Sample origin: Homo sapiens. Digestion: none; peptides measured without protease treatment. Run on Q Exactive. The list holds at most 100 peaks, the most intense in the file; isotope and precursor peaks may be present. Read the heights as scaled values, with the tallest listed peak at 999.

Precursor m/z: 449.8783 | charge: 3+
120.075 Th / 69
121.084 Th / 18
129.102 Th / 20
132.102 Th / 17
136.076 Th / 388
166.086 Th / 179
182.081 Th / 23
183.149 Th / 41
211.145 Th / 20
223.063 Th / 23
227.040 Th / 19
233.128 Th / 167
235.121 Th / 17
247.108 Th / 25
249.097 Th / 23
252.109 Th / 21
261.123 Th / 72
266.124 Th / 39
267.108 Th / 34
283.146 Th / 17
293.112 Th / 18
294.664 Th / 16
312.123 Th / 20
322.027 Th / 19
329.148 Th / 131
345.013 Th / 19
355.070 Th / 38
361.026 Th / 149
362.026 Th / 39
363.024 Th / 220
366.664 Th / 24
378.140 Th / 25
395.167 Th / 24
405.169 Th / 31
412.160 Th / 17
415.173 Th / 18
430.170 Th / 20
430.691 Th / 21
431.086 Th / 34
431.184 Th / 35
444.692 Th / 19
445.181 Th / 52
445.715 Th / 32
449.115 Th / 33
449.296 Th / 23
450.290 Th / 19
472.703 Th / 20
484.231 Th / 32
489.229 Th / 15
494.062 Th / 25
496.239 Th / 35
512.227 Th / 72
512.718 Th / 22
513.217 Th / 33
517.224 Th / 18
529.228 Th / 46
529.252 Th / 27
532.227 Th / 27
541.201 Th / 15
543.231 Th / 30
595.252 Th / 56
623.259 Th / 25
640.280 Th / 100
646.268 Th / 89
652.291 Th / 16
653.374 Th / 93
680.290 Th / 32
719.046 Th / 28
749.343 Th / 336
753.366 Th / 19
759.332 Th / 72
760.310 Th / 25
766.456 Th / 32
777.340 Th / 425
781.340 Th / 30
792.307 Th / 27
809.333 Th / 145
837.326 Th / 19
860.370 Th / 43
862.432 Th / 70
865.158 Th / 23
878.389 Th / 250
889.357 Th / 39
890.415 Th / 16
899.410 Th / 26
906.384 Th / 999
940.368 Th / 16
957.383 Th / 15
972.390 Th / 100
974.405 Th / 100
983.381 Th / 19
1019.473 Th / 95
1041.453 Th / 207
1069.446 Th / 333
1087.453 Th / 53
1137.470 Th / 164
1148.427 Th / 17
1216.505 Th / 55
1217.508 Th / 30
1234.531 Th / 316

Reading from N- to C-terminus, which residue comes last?
Residue: phenylalanine (F).

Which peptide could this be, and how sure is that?
LPYNHQHEYF - high

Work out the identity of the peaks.
166.086 = y1; 329.148 = y2; 595.252 = y4; 860.370 = y6; 430.691 = y6^2; 974.405 = y7; 1137.470 = y8; 1234.531 = y9; 211.145 = b2; 753.366 = b6; 890.415 = b7; 445.715 = b7^2; 1019.473 = b8; 957.383 = y7-NH3; 1216.505 = y9-H2O; 183.149 = a2; 862.432 = a7; 395.167 = internal QHE; 412.160 = internal HEY-H2O; 415.173 = internal YNH; 430.170 = internal HEY; 512.227 = internal PYNH; 517.224 = internal NHQH; 532.227 = internal HQHE; 543.231 = internal YNHQ; 640.280 = internal PYNHQ; 777.340 = internal PYNHQH; 136.076 = imm(Y); 1217.508 = y9-H2O M+1